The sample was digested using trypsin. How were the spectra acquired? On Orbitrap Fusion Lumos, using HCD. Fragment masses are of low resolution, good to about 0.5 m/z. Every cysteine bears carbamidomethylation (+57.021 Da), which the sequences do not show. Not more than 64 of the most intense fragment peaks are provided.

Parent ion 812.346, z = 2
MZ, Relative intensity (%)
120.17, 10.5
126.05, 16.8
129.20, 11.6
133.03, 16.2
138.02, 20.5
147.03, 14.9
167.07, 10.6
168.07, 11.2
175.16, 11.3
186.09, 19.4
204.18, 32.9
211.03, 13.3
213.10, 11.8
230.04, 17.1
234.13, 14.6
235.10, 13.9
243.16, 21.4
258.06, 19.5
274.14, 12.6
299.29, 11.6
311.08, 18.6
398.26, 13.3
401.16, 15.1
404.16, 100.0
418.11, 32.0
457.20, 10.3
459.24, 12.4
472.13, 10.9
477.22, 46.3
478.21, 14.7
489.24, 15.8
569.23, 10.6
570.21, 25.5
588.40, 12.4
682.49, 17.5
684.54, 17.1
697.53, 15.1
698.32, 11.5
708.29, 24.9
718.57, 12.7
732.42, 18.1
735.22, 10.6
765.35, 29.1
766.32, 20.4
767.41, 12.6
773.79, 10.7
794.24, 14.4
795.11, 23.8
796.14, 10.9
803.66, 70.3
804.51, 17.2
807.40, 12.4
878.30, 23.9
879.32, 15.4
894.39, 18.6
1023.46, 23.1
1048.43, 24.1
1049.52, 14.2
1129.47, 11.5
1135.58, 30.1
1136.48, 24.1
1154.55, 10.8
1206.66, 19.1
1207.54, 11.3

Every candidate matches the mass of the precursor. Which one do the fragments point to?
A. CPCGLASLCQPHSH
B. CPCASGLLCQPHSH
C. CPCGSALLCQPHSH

Option: B; peptide: CPCASGLLCQPHSH.

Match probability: 99%
Assigned peaks: 243.16 = y2, 477.22 = y4, 765.35 = y6, 878.30 = y7, 1048.43 = y9, 1135.58 = y10, 1206.66 = y11, 732.42 = y13(2+), 258.06 = b2, 418.11 = b3, 489.24 = b4, 138.02 = y1-18, 459.24 = y4-18, 1129.47 = b10-18, 133.03 = a1, 230.04 = a2, 803.66 = parent-18(2+), 478.21 = y4 M+1, 879.32 = y7 M+1, 1049.52 = y9 M+1, 1136.48 = y10 M+1, 1207.54 = y11 M+1